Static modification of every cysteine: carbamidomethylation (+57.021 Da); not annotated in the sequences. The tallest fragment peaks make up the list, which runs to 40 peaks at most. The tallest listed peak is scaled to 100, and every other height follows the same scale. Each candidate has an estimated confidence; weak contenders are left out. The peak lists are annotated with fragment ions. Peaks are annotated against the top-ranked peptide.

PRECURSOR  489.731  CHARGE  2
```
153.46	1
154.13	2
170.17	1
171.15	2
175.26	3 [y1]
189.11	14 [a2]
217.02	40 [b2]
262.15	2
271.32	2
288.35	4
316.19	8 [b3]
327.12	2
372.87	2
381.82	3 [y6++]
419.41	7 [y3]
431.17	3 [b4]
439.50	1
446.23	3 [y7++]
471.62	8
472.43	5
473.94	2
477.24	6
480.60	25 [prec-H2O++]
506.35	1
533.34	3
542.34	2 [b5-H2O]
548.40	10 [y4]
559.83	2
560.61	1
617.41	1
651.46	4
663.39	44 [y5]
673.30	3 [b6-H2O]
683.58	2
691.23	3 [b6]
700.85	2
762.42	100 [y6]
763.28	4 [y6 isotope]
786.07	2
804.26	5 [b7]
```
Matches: {"SEVDEMLR": 0.99}
Share of listed intensity explained: 82% | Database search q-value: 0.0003 | Residues whose order the peaks leave open: none

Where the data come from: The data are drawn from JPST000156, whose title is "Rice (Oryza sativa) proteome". The sample was prepared from Oryza sativa. The sample: material: undifferentiated cultured cells; extract: tryptic digest. Peptides were produced with trypsin as the protease. Measured on LTQ Orbitrap. Fragment masses are of low resolution, good to about 0.5 m/z.